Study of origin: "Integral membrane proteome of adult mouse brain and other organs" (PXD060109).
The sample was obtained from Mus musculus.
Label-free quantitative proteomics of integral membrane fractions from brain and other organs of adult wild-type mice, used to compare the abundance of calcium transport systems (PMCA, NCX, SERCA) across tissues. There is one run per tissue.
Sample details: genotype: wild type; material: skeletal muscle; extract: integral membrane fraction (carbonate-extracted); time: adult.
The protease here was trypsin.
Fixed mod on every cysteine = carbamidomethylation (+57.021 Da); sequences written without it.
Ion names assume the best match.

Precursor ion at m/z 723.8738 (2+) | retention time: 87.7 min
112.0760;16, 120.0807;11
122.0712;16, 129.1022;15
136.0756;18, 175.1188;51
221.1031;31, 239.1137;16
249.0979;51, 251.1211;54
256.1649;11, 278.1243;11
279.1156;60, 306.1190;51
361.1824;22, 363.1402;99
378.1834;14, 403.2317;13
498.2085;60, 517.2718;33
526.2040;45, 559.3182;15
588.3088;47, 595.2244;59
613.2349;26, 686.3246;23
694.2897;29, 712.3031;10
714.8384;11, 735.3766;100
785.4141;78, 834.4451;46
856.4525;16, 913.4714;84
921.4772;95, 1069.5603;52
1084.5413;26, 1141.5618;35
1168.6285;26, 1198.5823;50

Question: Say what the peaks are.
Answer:
m/z 175.1188: y1 +R
m/z 403.2317: y3 +ID
m/z 559.3182: y5 +GV
m/z 785.4141: y7 +PE
m/z 856.4525: y8 +A
m/z 913.4714: y9 +G
m/z 1069.5603: y10 +K(+27.99)
m/z 1168.6285: y11 +V
m/z 279.1156: b2 +MF
m/z 378.1834: b3 +V
m/z 251.1211: a2
m/z 120.0807: immonium F

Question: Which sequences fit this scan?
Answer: MFVK(+27.99)GAPEGVIDR, probability 90%

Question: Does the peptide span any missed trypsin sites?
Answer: None.

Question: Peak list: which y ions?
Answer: y1, y3, y5, y7, y8, y9, y10 and y11.

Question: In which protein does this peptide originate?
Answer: Sarcoplasmic/endoplasmic reticulum calcium ATPase 1 (Atp2a1, Q8R429), residues 512 to 524; it is shared, with other genes numbering 1.